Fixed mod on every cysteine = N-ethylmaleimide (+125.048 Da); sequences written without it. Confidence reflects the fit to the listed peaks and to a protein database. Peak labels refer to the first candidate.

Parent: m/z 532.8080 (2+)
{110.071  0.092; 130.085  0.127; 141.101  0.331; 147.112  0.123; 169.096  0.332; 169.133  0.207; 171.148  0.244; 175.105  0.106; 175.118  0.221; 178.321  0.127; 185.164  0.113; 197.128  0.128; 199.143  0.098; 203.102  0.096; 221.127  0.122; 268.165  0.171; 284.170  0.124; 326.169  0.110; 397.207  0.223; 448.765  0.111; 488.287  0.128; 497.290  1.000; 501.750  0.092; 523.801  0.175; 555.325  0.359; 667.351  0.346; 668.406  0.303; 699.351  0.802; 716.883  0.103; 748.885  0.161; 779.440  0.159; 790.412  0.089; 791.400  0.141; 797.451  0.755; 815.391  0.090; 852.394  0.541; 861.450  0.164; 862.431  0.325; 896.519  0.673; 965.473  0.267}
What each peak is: y9²⁺ at 497.290 | y7 at 797.451 | y8 at 896.519 | y5 at 555.325 | b2 at 169.096 | a2 at 141.101 | y6 at 668.406 | b4 at 397.207 | int. PV-CO at 169.133 | precursor-H2O²⁺ at 523.801 | b3 at 268.165 | y7-H2O at 779.440 | int. PV at 197.128 | y9-H2O²⁺ at 488.287 | y1-NH3 at 130.085 | y2 at 284.170 | y1 at 147.112 | y8²⁺ at 448.765 | int. PVE at 326.169 | imm H at 110.071
ID: APVEITGLHK
Confidence: 99%
Alternatives: n/a
Calculated monoisotopic mass: 1063.6026 Da
Mass error: -1.1 ppm
Share of listed intensity explained: 57%
Bonds covered: 7 of 9
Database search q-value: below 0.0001
Measured neutral mass: 1063.601 Da
Residues the ladder does not order: T6-L8

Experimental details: The study covers Yarrowia lipolytica and Rhodotorula toruloides. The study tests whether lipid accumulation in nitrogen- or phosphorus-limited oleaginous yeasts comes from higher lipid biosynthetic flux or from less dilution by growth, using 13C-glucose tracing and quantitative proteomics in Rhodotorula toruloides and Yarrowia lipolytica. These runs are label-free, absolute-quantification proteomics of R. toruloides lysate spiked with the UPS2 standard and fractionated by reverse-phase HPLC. Sample details: strain: IFO0880; material: cells; method: label-free data-dependent acquisition, Orbitrap Fusion Lumos. Enzymatic digestion was performed using trypsin. Fragmentation used: HCD.